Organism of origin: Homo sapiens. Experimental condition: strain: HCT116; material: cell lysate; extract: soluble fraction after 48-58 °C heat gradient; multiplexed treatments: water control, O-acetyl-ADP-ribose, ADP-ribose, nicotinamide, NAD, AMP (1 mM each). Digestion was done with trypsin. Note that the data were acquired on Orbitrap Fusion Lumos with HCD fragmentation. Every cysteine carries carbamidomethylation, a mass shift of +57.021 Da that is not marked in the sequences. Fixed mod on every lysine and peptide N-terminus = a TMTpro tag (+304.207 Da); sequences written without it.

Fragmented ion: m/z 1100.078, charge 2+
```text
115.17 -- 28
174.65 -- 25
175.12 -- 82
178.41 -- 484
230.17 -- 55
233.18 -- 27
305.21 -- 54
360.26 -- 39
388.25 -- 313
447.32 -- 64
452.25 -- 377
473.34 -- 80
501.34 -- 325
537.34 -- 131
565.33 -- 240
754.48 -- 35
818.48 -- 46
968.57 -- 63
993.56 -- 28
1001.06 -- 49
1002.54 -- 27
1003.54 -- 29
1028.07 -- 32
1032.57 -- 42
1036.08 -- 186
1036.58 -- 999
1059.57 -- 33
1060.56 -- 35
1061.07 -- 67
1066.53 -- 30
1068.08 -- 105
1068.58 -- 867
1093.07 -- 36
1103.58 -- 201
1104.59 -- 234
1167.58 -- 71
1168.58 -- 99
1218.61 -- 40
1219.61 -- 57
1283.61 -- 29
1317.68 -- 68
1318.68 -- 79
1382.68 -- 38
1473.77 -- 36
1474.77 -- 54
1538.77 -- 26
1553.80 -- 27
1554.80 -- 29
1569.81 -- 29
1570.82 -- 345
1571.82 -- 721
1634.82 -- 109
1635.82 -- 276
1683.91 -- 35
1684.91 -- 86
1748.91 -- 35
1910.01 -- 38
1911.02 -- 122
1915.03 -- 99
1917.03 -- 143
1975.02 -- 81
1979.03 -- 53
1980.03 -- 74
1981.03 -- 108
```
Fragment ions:
ion	m/z
y1 +R	175.12
y9	1066.53
y10 +T	1167.58
y15	1634.82
b1 +M[Oxidation]	452.25
b2 +I	565.33
b5 +PGV	818.48
b7 +VD	1032.57
y9-CH4SO	1002.54
y10-CH4SO	1103.58
y11-CH4SO	1218.61
y12-CH4SO	1317.68
y14-CH4SO	1473.77
y15-CH4SO	1570.82
y16-CH4SO	1683.91
b2-CH4SO	501.34
b5-CH4SO	754.48
b7-CH4SO	968.57
a2	537.34
precursor-CH4SO^2+	1068.08
whole tag	305.21
y9-CH4SO isotope	1003.54
y10-CH4SO isotope	1104.59
y10 isotope	1168.58
y11-CH4SO isotope	1219.61
y12-CH4SO isotope	1318.68
y14-CH4SO isotope	1474.77
Leading candidate: M[Oxidation]IPGVVDTGLFINM[Oxidation]AER
Probability correct: 0.90
Matched intensity: 36%; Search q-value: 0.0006; Source protein: Ribose-5-phosphate isomerase (RPIA, P49247); Measured neutral mass: 2198.141 Da